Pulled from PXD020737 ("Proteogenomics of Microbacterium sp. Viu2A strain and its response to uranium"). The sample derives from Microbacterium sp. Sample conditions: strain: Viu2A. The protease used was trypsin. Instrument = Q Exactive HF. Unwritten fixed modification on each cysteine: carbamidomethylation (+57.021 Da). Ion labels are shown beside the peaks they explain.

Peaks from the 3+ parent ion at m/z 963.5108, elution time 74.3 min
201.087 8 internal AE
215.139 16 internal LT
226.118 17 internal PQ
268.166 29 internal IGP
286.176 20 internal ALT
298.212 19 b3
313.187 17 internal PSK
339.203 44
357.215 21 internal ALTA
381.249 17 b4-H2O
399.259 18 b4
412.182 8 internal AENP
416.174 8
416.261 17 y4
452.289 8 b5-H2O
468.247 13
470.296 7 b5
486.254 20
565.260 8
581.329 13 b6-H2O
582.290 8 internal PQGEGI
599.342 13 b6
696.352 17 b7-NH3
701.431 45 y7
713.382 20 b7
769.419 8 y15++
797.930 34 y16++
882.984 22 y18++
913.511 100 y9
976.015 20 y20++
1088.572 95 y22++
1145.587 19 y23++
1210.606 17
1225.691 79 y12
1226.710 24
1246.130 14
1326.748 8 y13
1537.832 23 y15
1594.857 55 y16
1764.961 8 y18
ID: LALTAENPQGEGIGPNTPSKPDTAIGLAR (0.99)
Mods: none
Theoretical neutral mass: 2887.5039 Da
Explained intensity: 85%
Bonds covered: 14 of 28
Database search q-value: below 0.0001
From protein: Glycoside hydrolase family 13 protein (F6W70_11525, A0AAD3ZY46)
Position in protein: 347-375
Observed mass: 2887.511 Da